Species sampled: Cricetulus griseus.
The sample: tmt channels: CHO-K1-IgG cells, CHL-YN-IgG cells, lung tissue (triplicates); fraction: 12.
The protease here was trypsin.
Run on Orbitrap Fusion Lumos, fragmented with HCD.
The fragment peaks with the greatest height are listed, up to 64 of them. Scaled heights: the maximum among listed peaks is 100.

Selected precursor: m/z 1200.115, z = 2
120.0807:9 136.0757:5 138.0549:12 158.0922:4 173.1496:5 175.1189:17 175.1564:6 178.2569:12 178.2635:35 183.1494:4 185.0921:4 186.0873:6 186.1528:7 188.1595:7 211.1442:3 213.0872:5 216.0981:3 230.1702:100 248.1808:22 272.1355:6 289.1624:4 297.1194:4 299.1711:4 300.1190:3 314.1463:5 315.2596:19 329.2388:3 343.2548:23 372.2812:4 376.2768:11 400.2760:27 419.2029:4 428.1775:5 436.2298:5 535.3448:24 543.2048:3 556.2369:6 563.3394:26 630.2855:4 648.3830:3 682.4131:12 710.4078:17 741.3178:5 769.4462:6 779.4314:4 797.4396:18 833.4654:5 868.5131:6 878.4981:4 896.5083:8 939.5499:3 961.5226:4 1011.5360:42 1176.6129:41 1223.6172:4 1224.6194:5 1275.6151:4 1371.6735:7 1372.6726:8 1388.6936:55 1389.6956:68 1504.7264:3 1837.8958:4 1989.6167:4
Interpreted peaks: imm(F) 120.0807 | imm(Y) 136.0757 | y1-NH3 158.0922 | y1 175.1189 | internal-DP-CO 185.0921 | internal-QG 186.0873 | internal-DP 213.0872 | internal-SQ 216.0981 | intact tag 230.1702 | y2-NH3 272.1355 | y2 289.1624 | internal-GQL 299.1711 | internal-PDS 300.1190 | internal-QQG 314.1463 | a1 315.2596 | b1 343.2548 | a2 372.2812 | b2 400.2760 | y3-NH3 419.2029 | internal-PDSQ 428.1775 | y3 436.2298 | a3 535.3448 | internal-PDSQQ 556.2369 | b3 563.3394 | y5 648.3830 | a4 682.4131 | b4 710.4078 | a5 769.4462 | b5-H2O 779.4314 | b5 797.4396 | y7 833.4654 | a6 868.5131 | b6-H2O 878.4981 | b6 896.5083 | y8 961.5226 | b7 1011.5360 | y10 1176.6129 | b9 1223.6172 | b9 M+1 1224.6194 | y12-NH3 1371.6735 | y12-NH3 M+1 1372.6726 | y12 1388.6936 | y12 M+1 1389.6956
Candidates, best first: {"[TMT6plex]-LGYFSVDPDSQQGQLVFNR": "firm"}
Theoretical neutral mass: 2398.2120 Da | Bonds covered: 14 of 18 | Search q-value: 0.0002 | Measured neutral mass: 2398.215 Da | Order not fixed by the main ion series: P8-D9, S10-Q11, G13-Q14, L15-V16